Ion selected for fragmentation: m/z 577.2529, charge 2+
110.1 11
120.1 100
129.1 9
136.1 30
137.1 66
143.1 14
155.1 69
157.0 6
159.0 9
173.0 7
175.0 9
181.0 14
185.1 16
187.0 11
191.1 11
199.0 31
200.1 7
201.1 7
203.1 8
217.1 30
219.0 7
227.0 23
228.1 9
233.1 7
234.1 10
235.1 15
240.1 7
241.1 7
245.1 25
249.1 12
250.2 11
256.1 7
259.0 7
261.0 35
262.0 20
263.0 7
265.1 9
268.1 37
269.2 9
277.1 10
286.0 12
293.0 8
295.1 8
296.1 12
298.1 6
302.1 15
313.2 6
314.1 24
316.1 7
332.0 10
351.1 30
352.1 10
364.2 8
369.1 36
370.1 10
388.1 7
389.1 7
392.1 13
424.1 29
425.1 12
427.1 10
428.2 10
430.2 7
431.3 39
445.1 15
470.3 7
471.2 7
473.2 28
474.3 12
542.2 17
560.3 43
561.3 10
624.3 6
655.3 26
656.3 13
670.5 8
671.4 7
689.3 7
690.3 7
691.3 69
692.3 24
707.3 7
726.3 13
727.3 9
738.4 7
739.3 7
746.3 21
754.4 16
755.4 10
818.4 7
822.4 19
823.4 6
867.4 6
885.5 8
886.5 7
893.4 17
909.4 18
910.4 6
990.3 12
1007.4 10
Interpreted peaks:
155.1: y1
268.1: y2
431.3: y3
560.3: y4
691.3: y5
822.4: y6
909.4: y7
245.1: b2
332.0: b3
137.1: y1-H2O
1007.4: y8-NH3
227.0: b2-H2O
314.1: b3-H2O
445.1: b4-H2O
217.1: a2
136.1: immonium Y
561.3: y4 isotope
692.3: y5 isotope
823.4: y6 isotope
910.4: y7 isotope
Ranking:
1. EDSMMEYLK(+8) (99%)
Modified residues: a heavy SILAC label on K9
Precursor mass error: -0.9 ppm
Precursor neutral mass: 1152.491 Da
Order taken from the database: E1-D2

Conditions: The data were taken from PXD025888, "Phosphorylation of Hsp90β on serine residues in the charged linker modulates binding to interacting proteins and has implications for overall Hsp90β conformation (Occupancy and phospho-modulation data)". Sample origin: Homo sapiens. Data were collected on Orbitrap Fusion. Expect fragment mass errors of up to 0.5 m/z.